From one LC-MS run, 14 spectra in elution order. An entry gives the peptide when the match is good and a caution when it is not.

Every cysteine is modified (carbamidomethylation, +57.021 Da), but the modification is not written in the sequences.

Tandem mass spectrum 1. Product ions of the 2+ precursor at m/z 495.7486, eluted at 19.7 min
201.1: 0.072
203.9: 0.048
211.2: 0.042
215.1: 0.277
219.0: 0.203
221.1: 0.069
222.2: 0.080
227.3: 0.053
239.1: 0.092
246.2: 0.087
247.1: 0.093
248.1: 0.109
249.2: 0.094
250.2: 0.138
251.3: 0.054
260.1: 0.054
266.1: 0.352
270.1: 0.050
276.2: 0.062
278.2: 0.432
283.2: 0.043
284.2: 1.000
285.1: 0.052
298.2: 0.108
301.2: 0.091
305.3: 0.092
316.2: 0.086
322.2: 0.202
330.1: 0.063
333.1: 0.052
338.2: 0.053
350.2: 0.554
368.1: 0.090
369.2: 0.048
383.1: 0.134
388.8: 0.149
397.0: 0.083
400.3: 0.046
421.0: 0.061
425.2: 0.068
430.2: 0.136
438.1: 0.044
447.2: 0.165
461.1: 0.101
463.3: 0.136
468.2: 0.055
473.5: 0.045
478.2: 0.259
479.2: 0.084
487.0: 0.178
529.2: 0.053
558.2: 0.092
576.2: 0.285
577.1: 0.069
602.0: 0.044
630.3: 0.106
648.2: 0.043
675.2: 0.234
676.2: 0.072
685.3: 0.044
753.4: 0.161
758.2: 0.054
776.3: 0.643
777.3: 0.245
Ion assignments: [(284.2, "y2 +HK"), (447.2, "y3 +Y"), (576.2, "y4 +E"), (675.2, "y5 +V"), (338.2, "y5^2"), (776.3, "y6 +T"), (388.8, "y6^2"), (438.1, "y7^2 +V"), (215.1, "b2 +DV"), (316.2, "b3 +T"), (266.1, "y2-H2O"), (430.2, "y3-NH3"), (558.2, "y4-H2O"), (298.2, "b3-H2O"), (487.0, "precursor-H2O^2"), (577.1, "y4+i"), (676.2, "y5+i"), (777.3, "y6+i")]
Leading candidate: DVTVEYHK
Conf.: confident
Close rivals: none found
Chemical formula: C44H67N11O15
Explained intensity: 47%

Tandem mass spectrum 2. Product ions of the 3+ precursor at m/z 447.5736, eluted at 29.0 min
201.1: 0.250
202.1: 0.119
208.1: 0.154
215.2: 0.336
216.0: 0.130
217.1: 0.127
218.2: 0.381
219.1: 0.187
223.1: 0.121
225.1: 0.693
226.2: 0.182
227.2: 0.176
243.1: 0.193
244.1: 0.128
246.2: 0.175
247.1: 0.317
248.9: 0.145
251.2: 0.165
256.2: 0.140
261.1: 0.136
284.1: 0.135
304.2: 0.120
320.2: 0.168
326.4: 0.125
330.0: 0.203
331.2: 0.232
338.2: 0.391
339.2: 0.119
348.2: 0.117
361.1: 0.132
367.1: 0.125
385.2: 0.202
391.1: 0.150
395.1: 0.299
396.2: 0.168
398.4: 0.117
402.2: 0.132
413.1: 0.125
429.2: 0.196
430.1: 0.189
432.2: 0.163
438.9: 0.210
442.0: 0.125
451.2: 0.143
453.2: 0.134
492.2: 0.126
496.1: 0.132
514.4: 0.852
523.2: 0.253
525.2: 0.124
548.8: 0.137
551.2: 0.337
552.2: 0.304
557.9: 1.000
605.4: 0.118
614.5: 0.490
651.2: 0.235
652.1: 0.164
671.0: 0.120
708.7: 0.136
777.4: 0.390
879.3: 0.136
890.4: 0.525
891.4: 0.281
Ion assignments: [(218.2, "y2 +AK"), (331.2, "y3 +I"), (432.2, "y4 +T"), (777.4, "y7 +DDD"), (890.4, "y8 +L"), (514.4, "y9^2 +H"), (557.9, "y10^2 +S"), (614.5, "y11^2 +I"), (451.2, "b4"), (891.4, "y8+i")]
Leading candidate: LISHLDDDTIAK
Conf.: confident
Close rivals: none found
Chemical formula: C58H97N15O21
Explained intensity: 31%

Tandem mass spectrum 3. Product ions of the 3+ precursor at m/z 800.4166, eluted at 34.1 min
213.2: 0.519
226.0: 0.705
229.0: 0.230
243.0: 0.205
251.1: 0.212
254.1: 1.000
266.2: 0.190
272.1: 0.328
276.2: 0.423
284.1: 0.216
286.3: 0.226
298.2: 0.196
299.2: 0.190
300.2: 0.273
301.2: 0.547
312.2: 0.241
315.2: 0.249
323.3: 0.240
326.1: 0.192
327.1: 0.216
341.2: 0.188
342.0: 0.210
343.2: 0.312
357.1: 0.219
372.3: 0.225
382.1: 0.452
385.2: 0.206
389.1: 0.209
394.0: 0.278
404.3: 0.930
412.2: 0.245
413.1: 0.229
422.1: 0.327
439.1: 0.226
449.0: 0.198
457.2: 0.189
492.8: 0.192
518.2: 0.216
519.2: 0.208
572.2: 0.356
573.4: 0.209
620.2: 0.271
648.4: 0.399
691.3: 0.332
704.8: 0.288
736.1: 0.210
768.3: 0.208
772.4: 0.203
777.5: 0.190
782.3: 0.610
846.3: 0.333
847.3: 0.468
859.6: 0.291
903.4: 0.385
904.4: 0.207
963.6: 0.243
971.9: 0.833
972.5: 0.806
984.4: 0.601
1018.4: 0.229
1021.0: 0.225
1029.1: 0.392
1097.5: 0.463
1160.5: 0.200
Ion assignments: [(404.3, "y3 +TRK"), (519.2, "y4 +D"), (620.2, "y5 +T"), (691.3, "y6 +A"), (847.3, "y8 +GV"), (984.4, "y9 +H"), (492.8, "y9^2"), (1097.5, "y10 +I"), (859.6, "y15^2"), (971.9, "y17^2 +PQ"), (648.4, "y17^3"), (1029.1, "y18^2 +N"), (272.1, "b3 +GTL"), (343.2, "b4 +A"), (457.2, "b5 +N"), (254.1, "b3-H2O"), (439.1, "b5-H2O"), (315.2, "a4")]
Leading candidate: GTLANPQYEQTVIHGVATDTRK
Conf.: confident
Close rivals: none found
Chemical formula: C103H167N31O35
Explained intensity: 37%

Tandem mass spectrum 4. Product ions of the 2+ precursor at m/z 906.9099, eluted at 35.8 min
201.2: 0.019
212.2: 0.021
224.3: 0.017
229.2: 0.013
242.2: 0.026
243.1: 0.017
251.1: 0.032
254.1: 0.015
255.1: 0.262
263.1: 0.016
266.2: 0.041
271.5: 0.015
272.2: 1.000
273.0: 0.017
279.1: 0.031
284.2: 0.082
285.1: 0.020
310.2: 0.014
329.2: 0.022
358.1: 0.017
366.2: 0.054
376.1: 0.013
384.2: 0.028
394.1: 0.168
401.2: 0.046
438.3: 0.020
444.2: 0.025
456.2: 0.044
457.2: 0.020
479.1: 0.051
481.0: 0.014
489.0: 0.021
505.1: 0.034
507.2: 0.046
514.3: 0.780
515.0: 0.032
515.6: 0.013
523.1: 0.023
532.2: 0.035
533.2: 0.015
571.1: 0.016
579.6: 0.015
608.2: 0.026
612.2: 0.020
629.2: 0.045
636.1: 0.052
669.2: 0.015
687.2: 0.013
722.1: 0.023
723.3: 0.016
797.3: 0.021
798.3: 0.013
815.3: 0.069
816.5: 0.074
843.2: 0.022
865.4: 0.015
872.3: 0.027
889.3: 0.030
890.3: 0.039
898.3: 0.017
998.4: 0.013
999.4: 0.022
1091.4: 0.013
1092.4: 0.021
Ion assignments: [(284.2, "y2 +HK"), (456.2, "y4 +GD"), (815.3, "y7 +PFD"), (242.2, "b2 +KL"), (329.2, "b3 +S"), (444.2, "b4 +D"), (722.1, "b6 +YD"), (266.2, "y2-H2O"), (438.3, "y4-H2O"), (797.3, "y7-H2O")]
Leading candidate: KLSDYDFEPFDGDHK
Conf.: probable
Close rivals: none found
Chemical formula: C82H113N19O28
Explained intensity: 10%

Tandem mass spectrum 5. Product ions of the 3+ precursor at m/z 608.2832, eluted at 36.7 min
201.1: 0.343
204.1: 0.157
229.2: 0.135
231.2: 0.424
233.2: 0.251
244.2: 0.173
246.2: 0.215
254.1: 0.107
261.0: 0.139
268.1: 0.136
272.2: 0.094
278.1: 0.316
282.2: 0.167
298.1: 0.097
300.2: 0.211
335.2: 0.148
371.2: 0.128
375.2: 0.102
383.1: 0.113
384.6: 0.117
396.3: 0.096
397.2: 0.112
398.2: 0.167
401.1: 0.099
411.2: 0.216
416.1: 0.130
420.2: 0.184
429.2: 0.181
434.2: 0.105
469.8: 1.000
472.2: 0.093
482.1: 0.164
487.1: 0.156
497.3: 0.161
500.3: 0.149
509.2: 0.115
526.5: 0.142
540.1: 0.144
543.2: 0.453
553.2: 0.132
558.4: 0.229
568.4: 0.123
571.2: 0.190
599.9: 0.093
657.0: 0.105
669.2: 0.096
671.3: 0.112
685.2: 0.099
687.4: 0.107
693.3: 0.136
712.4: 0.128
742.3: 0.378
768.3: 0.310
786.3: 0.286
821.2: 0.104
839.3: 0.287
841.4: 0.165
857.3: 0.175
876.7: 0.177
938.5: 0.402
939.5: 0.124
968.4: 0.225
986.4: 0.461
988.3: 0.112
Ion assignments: [(204.1, "y2 +GK"), (335.2, "y3 +M"), (434.2, "y4 +V"), (712.4, "y6 +YD"), (841.4, "y7 +E"), (988.3, "y8 +F"), (876.7, "y15^2")]
Leading candidate: AGADQTYKFEYDVMGK
Conf.: probable
Close rivals: none found
Chemical formula: C81H119N19O27S
Explained intensity: 8%

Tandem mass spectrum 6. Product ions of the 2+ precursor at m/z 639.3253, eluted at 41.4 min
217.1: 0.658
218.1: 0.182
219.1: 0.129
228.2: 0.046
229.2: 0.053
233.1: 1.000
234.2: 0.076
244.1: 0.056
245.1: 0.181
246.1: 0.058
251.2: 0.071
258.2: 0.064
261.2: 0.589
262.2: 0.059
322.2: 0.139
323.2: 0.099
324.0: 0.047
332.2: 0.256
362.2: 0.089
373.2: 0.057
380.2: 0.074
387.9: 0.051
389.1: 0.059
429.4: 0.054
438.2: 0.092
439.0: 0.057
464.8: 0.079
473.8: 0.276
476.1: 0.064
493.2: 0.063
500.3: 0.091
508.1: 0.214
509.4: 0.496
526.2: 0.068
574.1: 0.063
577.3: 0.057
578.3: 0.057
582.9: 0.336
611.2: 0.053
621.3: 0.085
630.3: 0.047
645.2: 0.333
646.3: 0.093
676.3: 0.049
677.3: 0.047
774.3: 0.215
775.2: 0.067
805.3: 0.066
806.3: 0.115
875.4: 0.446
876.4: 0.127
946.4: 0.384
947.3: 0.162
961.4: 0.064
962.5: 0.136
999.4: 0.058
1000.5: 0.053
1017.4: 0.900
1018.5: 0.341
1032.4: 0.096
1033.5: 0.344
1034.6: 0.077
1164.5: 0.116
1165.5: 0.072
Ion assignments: [(322.2, "y2 +FR"), (508.1, "y3 +W"), (645.2, "y4 +H"), (774.3, "y5 +E"), (875.4, "y6 +T"), (438.2, "y6^2"), (946.4, "y7 +A"), (473.8, "y7^2"), (1017.4, "y8 +A"), (509.4, "y8^2"), (1164.5, "y9 +F"), (582.9, "y9^2"), (261.2, "b2 +LF"), (332.2, "b3 +A"), (999.4, "y8-H2O"), (500.3, "y8-H2O^2"), (244.1, "b2-NH3"), (233.1, "a2"), (630.3, "precursor-H2O^2"), (646.3, "y4+i"), (775.2, "y5+i"), (876.4, "y6+i"), (947.3, "y7+i"), (1018.5, "y8+i"), (1165.5, "y9+i")]
Leading candidate: LFAATEHWFR
Conf.: confident
Close rivals: none found
Chemical formula: C62H84N16O14
Explained intensity: 65%

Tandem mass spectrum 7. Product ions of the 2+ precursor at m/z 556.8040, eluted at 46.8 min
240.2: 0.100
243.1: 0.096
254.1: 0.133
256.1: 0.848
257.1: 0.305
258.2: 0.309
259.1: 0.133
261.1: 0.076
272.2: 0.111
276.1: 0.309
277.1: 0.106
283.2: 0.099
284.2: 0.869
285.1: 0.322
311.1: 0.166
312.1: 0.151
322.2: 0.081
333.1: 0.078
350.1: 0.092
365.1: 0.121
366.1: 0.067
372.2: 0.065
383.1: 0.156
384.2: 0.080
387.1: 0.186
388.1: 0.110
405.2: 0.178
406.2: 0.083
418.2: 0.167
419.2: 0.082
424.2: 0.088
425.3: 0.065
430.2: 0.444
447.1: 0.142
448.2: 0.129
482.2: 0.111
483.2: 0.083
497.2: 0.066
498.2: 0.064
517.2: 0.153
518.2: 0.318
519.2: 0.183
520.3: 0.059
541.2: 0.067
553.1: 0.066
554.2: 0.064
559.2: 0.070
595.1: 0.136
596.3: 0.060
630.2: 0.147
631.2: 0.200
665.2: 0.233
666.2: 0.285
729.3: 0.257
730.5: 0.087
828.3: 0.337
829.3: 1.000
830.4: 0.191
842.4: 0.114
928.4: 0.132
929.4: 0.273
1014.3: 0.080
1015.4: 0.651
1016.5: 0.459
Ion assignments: [(276.1, "y2 +EK"), (595.1, "y5 +TAF"), (928.4, "y8 +SFV"), (272.2, "b3 +AIS"), (518.2, "b5 +FV"), (405.2, "y3-H2O"), (254.1, "b3-H2O"), (596.3, "y5+i")]
Leading candidate: AISFVTAFEK
Conf.: probable
Close rivals: none found
Chemical formula: C53H81N11O15
Explained intensity: 11%

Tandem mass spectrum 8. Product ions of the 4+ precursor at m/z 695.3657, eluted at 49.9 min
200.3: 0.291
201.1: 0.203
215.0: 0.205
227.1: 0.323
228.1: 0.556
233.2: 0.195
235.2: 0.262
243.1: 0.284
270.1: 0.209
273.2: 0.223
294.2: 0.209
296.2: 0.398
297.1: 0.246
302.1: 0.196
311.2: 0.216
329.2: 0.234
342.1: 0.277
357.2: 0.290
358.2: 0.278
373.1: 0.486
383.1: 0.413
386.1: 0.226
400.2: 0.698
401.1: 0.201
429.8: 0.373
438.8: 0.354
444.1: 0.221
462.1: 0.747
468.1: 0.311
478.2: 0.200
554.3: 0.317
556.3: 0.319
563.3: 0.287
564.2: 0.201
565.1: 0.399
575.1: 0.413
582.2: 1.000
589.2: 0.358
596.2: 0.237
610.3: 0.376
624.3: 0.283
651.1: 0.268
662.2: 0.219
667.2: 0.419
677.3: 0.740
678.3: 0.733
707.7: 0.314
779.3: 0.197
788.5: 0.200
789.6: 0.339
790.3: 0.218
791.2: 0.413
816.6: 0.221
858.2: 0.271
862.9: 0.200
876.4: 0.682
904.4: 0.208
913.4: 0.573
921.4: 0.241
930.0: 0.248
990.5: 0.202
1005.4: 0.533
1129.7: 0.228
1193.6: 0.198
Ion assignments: [(462.1, "y4"), (575.1, "y5 +I"), (779.3, "y7 +GF"), (876.4, "y8 +P"), (438.8, "y8^2"), (990.5, "y9 +N"), (789.6, "y14^2"), (228.1, "b2 +NI"), (556.3, "b5 +SIQ"), (444.1, "y4-H2O")]
Leading candidate: NISIQLAPHNITVNCLNPGFIATDR
Conf.: probable
Close rivals: none found
Chemical formula: C121H196N36O37S
Explained intensity: 19%

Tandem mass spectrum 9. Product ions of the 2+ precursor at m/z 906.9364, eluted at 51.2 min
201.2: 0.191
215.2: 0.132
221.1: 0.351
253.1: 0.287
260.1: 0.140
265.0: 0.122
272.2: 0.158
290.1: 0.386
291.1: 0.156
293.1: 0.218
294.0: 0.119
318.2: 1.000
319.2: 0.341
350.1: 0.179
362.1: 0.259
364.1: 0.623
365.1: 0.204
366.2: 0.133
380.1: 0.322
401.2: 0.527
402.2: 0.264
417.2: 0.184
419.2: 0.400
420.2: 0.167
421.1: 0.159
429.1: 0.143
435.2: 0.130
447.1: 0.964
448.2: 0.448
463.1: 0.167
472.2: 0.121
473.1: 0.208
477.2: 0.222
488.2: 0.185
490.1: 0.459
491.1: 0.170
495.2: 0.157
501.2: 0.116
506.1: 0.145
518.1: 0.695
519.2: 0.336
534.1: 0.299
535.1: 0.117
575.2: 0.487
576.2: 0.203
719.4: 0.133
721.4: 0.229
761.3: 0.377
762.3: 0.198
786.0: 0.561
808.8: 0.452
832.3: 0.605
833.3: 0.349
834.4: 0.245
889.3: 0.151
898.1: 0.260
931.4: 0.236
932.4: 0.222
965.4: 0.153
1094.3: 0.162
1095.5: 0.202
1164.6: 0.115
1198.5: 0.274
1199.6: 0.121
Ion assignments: [(721.4, "y6"), (965.4, "y8 +ML"), (1164.6, "y10 +AQ"), (786.0, "y14^2"), (380.1, "b3 +EIH"), (495.2, "b4 +D"), (419.2, "y3-H2O"), (518.1, "y4-H2O"), (362.1, "b3-H2O"), (477.2, "b4-H2O"), (534.1, "b5-H2O"), (215.2, "a2"), (898.1, "precursor-H2O^2"), (535.1, "b5-H2O+i")]
Leading candidate: EIHDGPAQMLANVMMR
Conf.: probable
Close rivals: none found
Chemical formula: C75H125N23O23S3
Explained intensity: 22%

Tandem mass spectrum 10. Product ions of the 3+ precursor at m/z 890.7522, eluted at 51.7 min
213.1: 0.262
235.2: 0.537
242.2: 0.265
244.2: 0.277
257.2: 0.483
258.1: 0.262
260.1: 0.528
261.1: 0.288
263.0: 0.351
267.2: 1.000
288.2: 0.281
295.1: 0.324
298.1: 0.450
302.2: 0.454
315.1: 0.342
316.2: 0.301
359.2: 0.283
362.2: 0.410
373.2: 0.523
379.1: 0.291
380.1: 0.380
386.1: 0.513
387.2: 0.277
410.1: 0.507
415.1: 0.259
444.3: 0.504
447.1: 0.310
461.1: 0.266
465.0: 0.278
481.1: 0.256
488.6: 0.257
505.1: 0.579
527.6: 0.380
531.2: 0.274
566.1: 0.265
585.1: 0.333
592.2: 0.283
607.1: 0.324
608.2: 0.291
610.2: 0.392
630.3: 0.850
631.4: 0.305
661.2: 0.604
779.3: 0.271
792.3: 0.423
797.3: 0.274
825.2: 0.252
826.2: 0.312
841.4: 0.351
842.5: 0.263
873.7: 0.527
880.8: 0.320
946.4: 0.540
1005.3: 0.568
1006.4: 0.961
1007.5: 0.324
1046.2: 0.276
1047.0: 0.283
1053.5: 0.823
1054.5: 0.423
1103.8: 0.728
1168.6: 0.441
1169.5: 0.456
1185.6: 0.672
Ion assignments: [(260.1, "y2 +IK"), (373.2, "y3 +L"), (444.3, "y4 +A"), (841.4, "y7 +SFY"), (1053.5, "y9 +PD"), (1168.6, "y10 +D"), (825.2, "y15^2"), (946.4, "y17^2 +IQ"), (1046.2, "y19^2 +TV"), (1103.8, "y20^2 +D"), (302.2, "b3 +AVM"), (465.0, "b4 +Y"), (242.2, "y2-H2O"), (1054.5, "y9+i")]
Leading candidate: AVMYDTVIQHGDGDDPDSFYALIK
Conf.: confident
Close rivals: none found
Chemical formula: C119H176N28O40S
Explained intensity: 24%

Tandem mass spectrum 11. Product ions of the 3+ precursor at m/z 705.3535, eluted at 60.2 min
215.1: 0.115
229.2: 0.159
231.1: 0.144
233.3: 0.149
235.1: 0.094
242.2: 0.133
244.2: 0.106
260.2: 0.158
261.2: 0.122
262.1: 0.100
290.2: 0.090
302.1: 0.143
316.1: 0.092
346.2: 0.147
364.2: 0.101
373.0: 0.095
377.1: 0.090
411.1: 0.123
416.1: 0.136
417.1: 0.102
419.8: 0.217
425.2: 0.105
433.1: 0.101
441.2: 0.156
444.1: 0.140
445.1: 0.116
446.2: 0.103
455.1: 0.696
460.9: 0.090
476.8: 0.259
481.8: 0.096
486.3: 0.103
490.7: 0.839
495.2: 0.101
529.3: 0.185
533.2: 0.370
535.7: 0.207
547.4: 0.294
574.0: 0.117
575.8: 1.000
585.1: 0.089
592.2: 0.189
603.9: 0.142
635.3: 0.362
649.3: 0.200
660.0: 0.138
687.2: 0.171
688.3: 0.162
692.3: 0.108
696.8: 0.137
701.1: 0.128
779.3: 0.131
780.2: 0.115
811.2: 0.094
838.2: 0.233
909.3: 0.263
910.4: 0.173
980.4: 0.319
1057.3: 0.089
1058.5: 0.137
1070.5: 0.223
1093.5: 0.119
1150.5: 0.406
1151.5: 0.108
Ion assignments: [(416.1, "y3 +IQR"), (692.3, "y5 +YL"), (779.3, "y6 +S"), (373.0, "b4"), (486.3, "b5 +I"), (529.3, "y4 or b11^2"), (1057.3, "b11 or y8")]
Leading candidate: VASDIVSCGPAFMSYLIQR
Conf.: probable
Close rivals: none found
Chemical formula: C93H148N24O28S2
Explained intensity: 7%

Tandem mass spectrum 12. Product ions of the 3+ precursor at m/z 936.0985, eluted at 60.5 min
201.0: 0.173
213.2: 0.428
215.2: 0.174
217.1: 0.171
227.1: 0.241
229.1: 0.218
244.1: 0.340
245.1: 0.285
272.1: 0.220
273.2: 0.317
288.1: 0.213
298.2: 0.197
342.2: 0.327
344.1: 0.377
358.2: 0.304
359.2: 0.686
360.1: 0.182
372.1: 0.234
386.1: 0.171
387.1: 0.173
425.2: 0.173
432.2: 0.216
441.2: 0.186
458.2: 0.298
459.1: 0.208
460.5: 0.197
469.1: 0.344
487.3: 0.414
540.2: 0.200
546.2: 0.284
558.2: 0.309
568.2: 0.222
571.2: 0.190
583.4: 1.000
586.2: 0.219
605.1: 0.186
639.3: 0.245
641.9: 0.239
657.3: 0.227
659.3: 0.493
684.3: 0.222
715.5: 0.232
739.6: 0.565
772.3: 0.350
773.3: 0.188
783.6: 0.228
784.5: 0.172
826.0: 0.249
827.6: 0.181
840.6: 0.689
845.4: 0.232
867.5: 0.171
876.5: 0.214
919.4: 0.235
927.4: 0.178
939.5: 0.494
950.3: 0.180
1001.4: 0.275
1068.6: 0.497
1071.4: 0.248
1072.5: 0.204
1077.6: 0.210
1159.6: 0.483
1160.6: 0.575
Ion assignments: [(432.2, "y4"), (546.2, "y5 +N"), (659.3, "y6 +I"), (772.3, "y7 +I"), (919.4, "y8 +F"), (460.5, "y8^2"), (1077.6, "y10 +GT"), (876.5, "y16^2"), (244.1, "b2 +DQ"), (359.2, "b3 +D"), (458.2, "b4 +V"), (605.1, "b5 +F"), (358.2, "y3-NH3"), (227.1, "b2-NH3"), (441.2, "b4-NH3"), (360.1, "b3+i"), (773.3, "y7+i")]
Leading candidate: DQDVFMGDFPIM(+15.99)TDTGTFIINGAER
Conf.: possible
Close rivals: DQDVFM(+15.99)GDFPIMTDTGTFIINGAER, possible

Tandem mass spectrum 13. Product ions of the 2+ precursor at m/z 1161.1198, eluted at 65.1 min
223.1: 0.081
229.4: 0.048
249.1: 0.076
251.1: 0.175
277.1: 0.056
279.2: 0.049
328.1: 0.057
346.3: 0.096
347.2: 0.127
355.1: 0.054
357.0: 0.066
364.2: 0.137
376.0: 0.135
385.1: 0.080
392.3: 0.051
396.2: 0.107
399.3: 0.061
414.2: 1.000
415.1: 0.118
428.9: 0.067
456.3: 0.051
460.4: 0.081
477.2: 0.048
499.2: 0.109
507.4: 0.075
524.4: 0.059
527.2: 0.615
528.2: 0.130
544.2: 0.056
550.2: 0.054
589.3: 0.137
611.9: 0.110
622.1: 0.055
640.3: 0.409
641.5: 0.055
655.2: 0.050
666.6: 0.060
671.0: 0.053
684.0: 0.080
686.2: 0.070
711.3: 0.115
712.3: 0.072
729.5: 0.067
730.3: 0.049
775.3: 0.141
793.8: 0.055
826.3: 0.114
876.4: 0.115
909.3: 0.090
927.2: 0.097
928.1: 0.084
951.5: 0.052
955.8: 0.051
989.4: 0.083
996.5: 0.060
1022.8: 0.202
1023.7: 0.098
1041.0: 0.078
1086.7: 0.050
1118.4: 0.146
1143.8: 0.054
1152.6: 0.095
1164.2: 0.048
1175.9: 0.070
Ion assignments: [(347.2, "y3 +SIK"), (460.4, "y4 +L"), (589.3, "y5 +E"), (775.3, "y7 +GE"), (876.4, "y8 +T"), (989.4, "y9 +L"), (1118.4, "y10 +E"), (277.1, "b2 +YL"), (414.2, "b3 +H"), (527.2, "b4 +L"), (640.3, "b5 +I"), (711.3, "b6 +A"), (826.3, "b7 +D"), (396.2, "b3-H2O"), (909.3, "b8-H2O"), (249.1, "a2"), (499.2, "a4"), (415.1, "b3+i"), (528.2, "b4+i"), (641.5, "b5+i")]
Leading candidate: YLHLIADTIYELTGEELSIK
Conf.: confident
Close rivals: none found
Chemical formula: C107H169N23O34
Explained intensity: 54%

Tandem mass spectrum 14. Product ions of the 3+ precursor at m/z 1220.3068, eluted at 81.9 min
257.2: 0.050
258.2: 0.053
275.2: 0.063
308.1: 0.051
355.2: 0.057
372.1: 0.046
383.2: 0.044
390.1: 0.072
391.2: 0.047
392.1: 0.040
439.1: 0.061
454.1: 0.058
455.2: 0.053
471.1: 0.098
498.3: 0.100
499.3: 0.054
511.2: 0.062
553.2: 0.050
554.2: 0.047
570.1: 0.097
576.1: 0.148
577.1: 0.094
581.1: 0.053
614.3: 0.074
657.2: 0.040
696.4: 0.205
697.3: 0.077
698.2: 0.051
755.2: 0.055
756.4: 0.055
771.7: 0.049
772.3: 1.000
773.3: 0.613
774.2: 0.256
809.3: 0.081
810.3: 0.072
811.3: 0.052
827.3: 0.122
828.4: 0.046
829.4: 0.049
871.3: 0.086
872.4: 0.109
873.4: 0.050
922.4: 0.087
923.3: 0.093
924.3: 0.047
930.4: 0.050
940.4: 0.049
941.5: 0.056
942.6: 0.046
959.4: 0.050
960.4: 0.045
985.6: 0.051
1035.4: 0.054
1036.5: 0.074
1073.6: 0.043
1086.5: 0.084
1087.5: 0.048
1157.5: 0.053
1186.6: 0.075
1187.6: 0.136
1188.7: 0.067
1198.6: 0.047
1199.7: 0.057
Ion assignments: [(275.2, "y2 +QK"), (390.1, "y3 +D"), (576.1, "y5 +GE"), (772.3, "y7 +PV"), (871.3, "y8 +V"), (471.1, "b5"), (570.1, "b6 +V"), (827.3, "b9 +SGL"), (940.4, "b10 +L"), (454.1, "b5-NH3"), (553.2, "b6-NH3"), (809.3, "b9-H2O"), (922.4, "b10-H2O"), (923.3, "b10-NH3"), (1186.6, "b12-H2O"), (773.3, "y7+i"), (828.4, "b9+i"), (924.3, "b10-NH3+i")]
Leading candidate: GNEAVVSGLLTYPPLMAADILLYGTDLVPVGEDQK
Conf.: probable
Close rivals: none found
Chemical formula: C165H264N38O53S
Explained intensity: 48%

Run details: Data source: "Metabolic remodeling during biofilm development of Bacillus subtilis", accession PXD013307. Taxonomy: Bacillus subtilis subsp. subtilis NCIB 3610 = ATCC 6051 = DSM 10. The sample: strain: NCIB 3610; material: pellicle biofilm cells; time: 28 h. Digestion enzyme: trypsin. Fragmentation: HCD. Expect fragment mass errors of up to 0.5 m/z.